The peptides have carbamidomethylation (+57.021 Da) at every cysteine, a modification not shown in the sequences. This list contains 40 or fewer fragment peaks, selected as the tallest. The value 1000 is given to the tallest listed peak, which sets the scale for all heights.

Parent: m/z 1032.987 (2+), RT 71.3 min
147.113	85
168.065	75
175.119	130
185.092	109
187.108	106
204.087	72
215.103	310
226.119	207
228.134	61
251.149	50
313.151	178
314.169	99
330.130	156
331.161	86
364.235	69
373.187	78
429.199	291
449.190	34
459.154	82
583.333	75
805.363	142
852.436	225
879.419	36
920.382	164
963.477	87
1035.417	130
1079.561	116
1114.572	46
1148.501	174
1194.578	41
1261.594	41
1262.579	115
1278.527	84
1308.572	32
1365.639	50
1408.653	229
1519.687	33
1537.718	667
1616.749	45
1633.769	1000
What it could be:
- VDVDVPDMDVQGPDWHLK [99%]
Modified residues: none
Chemical formula: C91H137N23O30S
Calculated monoisotopic mass: 2063.9622 Da
Backbone bonds with an ion: 9 of 17
Residues the ladder does not order: V1-D2, P6-M8, V10-Q11, G12-D14, W15-L17
Ion assignments:
y1 147.113
y4 583.333
y7 852.436
y9 1079.561
y10 1194.578
y13 1537.718
b2 215.103
b3 314.169
b4 429.199
y8-NH3 963.477
y13-H2O 1519.687
a2 187.108
internal-DVD 330.130
internal-PDMD 459.154

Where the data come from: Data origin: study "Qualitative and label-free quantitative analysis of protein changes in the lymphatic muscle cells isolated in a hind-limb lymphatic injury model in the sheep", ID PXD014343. Sample origin: Ovis aries. Sample conditions: material: primary lymphatic muscle cells (cultured); medium: DMEM high glucose with 10% fetal bovine serum; pooling: cells pooled from three sheep by leg of origin. Protease for the digest: trypsin. What were the spectra measured on? Q Exactive.